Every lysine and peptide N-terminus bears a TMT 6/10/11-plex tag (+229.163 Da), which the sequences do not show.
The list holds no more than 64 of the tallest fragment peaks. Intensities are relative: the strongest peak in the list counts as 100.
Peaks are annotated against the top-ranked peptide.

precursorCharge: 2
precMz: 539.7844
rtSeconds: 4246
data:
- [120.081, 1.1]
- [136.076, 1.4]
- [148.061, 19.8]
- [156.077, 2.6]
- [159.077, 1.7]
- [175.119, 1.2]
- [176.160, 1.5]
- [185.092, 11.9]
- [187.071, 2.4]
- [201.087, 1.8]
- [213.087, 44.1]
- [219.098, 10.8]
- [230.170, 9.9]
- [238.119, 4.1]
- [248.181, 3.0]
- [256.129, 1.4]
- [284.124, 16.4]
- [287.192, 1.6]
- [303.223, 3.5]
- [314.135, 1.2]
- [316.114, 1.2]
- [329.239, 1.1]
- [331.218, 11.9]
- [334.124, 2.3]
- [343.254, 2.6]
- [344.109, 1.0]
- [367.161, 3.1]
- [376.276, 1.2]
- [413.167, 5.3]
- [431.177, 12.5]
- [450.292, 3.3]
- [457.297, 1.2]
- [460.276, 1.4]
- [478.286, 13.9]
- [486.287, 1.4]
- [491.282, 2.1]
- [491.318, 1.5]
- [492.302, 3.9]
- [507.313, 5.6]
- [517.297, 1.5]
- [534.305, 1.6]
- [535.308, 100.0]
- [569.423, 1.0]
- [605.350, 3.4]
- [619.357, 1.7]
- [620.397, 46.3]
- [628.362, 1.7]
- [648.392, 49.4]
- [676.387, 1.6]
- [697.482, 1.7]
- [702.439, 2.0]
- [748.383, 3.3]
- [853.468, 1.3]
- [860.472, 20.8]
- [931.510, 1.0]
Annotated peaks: 148.061 y1 | 219.098 y2 | 334.124 y3 | 431.177 y4 | 331.218 b1 | 478.286 b2 | 535.308 b3 | 648.392 b4 | 860.472 b6 | 931.510 b7 | 201.087 y2-H2O | 316.114 y3-H2O | 413.167 y4-H2O | 460.276 b2-H2O | 517.297 b3-H2O | 303.223 a1 | 450.292 a2 | 507.313 a3 | 620.397 a4 | 159.077 internal DA-CO | 185.092 internal PD-CO | 187.071 internal DA | 213.087 internal PD | 284.124 internal PDA | 120.081 immonium F | 230.170 whole tag
Shortlist:
1) TFGIPDAE: firm
Calculated mass: 1077.5545 Da; Error: -0.3 ppm; Intensity explained: 88%; Bond coverage: 7 of 7; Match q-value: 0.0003; Species: Drosophila melanogaster; Order not fixed by the main ion series: none

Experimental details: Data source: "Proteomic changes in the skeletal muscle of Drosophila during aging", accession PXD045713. Species sampled: Drosophila melanogaster. The proteins were cleaved with trypsin. Fragment spectra were generated by HCD and measured on Orbitrap Fusion.